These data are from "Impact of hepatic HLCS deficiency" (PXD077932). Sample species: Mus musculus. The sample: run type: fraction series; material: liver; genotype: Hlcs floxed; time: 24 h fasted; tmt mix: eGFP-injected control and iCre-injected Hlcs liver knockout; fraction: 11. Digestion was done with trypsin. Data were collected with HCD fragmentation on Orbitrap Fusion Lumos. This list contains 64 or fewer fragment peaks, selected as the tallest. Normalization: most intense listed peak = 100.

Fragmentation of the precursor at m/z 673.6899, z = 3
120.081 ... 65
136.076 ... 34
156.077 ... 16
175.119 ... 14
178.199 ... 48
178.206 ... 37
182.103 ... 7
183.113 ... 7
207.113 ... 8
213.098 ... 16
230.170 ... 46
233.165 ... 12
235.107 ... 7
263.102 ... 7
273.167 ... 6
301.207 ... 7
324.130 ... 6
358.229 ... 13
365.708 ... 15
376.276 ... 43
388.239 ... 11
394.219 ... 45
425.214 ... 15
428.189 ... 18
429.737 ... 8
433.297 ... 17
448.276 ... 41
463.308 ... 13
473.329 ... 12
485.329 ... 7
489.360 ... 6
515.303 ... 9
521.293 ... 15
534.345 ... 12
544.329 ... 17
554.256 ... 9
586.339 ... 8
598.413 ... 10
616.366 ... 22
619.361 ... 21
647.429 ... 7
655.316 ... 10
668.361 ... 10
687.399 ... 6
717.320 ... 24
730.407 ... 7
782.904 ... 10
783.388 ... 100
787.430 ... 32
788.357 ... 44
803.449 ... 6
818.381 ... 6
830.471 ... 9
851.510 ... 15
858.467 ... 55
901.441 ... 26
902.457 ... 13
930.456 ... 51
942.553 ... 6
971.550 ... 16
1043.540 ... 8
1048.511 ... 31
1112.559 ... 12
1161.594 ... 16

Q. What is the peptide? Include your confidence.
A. (+229.16)-AFPANGALFLAYEYSR, high, 99%

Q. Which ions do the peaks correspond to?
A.
120.081 → imm. F
136.076 → imm. Y
175.119 → y(1)
230.170 → whole tag
301.207 → b(1)
425.214 → y(3)
448.276 → b(2)
554.256 → y(4)
616.366 → b(4)
717.320 → y(5)
730.407 → b(5)
787.430 → b(6)
788.357 → y(6)
830.471 → a(7)
858.467 → b(7)
901.441 → y(7)
971.550 → b(8)
1048.511 → y(8)
1161.594 → y(9)

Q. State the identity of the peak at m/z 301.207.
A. The ion b(1) accounts for m/z 301.207: the first residue (A), charge 1+.

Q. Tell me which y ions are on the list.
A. y1, y3, y4, y5, y6, y7, y8 and y9.

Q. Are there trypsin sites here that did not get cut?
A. Count: 0.